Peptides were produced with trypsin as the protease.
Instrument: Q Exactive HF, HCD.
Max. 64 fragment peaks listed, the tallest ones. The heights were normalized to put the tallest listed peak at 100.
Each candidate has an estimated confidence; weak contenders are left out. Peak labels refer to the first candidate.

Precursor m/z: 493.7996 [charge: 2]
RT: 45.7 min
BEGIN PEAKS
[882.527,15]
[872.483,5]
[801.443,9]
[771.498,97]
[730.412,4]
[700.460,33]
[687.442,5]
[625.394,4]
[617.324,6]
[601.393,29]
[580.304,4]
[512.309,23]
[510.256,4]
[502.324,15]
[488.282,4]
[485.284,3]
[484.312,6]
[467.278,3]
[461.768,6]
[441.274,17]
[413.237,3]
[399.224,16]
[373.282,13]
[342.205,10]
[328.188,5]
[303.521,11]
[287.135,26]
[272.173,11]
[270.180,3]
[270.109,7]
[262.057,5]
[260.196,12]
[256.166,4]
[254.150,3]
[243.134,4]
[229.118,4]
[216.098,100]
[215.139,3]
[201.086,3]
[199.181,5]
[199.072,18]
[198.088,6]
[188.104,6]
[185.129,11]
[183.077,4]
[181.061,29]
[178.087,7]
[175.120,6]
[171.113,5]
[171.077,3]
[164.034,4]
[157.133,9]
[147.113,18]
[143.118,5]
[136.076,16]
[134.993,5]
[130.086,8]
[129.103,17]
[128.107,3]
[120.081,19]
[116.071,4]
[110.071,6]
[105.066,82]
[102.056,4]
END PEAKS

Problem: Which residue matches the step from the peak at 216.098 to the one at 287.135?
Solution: Between the peaks lies a gap of 71.037, matching alanine (A), for which the residue mass is 71.037.

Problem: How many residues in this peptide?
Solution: Its length is 9 residues.

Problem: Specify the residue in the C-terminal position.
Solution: Lysine (K)

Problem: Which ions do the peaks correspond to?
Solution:
mz,ion
147.11,y1 +K
260.20,y2 +I
373.28,y3 +L
502.32,y4 +E
601.39,y5 +V
700.46,y6 +V
771.50,y7 +A
216.10,b2 +SQ
287.14,b3 +A
129.10,y1-H2O
130.09,y1-NH3
484.31,y4-H2O
882.53,y8-NH3
441.27,y8-H2O^2+
198.09,b2-H2O
199.07,b2-NH3
270.11,b3-NH3
188.10,a2
485.28,p-NH3^2+
143.12,int AV-CO
171.11,int AV
215.14,int EL-CO
229.12,int VE
243.13,int EL
270.18,int AVV
328.19,int VVE
342.21,int VEL
399.22,int AVVE
102.06,Imm-E

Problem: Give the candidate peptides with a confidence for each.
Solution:
1. SQAVVELIK (near certain, 99%)

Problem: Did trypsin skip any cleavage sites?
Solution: It has none.

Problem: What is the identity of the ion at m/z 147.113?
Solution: The ion observed at m/z 147.113 is y1. It represents the last residue (K), charge 1+.